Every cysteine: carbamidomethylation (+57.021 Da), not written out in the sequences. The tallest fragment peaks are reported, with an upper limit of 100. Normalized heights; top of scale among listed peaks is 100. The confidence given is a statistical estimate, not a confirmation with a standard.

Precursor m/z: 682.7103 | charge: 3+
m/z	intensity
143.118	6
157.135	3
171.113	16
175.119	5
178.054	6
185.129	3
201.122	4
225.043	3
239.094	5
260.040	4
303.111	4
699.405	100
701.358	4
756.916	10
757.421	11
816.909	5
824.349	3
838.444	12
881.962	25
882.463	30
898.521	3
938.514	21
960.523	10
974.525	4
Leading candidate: VALSYDPALRPGGFAAATIR, 90%
Modifications: none
Monoisotopic mass: 2045.1058 Da
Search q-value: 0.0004
Stretches of unproven order: V1-A2, P7-R10, P11-I19
Annotated peaks: 143.118 -> a2, 157.135 -> int AL-CO, 171.113 -> b2, 175.119 -> y1, 185.129 -> int AL, 201.122 -> int LS, 699.405 -> y14++, 756.916 -> y15++, 757.421 -> y15++ 13C, 838.444 -> y16++, 881.962 -> y17++, 882.463 -> y17++ 13C, 938.514 -> y18++, 960.523 -> y10

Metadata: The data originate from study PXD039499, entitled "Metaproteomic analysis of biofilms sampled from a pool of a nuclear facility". Proteins were proteolysed with trypsin. Instrument for these spectra: Q Exactive HF.